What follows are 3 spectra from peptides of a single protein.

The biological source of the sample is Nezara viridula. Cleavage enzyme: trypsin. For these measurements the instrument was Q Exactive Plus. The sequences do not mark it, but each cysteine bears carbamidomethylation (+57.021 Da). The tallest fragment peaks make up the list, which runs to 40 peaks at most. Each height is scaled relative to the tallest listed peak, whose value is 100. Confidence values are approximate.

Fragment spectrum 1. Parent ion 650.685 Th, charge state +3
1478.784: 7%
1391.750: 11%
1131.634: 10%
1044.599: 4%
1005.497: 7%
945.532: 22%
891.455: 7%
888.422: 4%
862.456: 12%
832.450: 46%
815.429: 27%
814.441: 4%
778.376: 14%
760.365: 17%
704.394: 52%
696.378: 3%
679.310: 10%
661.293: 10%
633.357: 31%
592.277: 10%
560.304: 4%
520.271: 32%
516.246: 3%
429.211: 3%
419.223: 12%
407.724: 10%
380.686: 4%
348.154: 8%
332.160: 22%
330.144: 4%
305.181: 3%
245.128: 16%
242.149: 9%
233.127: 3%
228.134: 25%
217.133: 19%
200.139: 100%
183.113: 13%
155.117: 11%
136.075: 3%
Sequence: NLPFSPYSVIQALTNSAK (99%)
Annotation:
y3: 305.181
y4: 419.223
y5: 520.271
y6: 633.357
y7: 704.394
y8: 832.450
y9: 945.532
y10: 1044.599
y11: 1131.634
y13: 1391.750
y13++: 696.378
y14: 1478.784
b2: 228.134
b9: 1005.497
y8-H2O: 814.441
y8-NH3: 815.429
y8-H2O++: 407.724
b8-H2O: 888.422
a2: 200.139
internal PF-CO: 217.133
internal IQ: 242.149
internal PF: 245.128
internal SPY-H2O: 330.144
internal PFS: 332.160
internal SPY: 348.154
internal PFSP: 429.211
internal PYSVI: 560.304
internal PFSPY: 592.277
internal PFSPYS: 679.310
immonium Y: 136.075

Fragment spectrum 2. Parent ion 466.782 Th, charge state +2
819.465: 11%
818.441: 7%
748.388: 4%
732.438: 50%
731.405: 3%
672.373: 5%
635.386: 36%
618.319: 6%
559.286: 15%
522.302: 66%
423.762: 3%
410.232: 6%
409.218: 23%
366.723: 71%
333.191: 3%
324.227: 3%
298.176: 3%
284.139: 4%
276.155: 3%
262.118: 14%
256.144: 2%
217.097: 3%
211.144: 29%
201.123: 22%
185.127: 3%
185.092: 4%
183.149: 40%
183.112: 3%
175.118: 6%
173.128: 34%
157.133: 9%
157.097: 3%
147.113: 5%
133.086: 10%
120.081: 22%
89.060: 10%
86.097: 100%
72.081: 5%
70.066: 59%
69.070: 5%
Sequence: ISPLISFR (99%)
Annotation:
y1: 175.118
y3: 409.218
y4: 522.302
y5: 635.386
y6: 732.438
y6++: 366.723
y7: 819.465
b2: 201.123
b3: 298.176
b2-H2O: 183.112
a2: 173.128
internal SP-CO: 157.097
internal PL-CO: 183.149
internal SP: 185.092
internal PL: 211.144
internal PLI: 324.227
immonium P: 70.066
immonium L/I: 86.097
immonium F: 120.081

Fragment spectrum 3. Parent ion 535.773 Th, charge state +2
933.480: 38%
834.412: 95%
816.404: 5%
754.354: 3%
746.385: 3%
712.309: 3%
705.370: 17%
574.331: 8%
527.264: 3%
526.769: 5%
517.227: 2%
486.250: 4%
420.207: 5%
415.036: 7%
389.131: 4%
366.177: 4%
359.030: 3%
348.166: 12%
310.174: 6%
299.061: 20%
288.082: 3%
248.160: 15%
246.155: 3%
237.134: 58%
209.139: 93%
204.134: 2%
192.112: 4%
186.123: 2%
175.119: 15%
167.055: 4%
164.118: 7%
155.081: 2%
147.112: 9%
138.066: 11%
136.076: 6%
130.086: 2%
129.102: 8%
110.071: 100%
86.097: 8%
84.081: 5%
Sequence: HVEMTNIAR (99%)
Annotation:
y1: 175.119
y2: 246.155
y5: 574.331
y6: 705.370
y7: 834.412
y8: 933.480
b2: 237.134
b3: 366.177
b6: 712.309
y7-H2O: 816.404
b3-H2O: 348.166
a2: 209.139
parent-H2O++: 526.769
parent-NH3++: 527.264
immonium L/I: 86.097
immonium H: 110.071

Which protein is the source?
Tripeptidyl-peptidase 2 (NEZAVI_LOCUS9684, A0A9P0HEE7).

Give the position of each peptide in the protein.
NLPFSPYSVIQALTNSAK (547-564), HVEMTNIAR (666-674), ISPLISFR (886-893).

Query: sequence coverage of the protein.
Coverage 3% (35/1336 residues).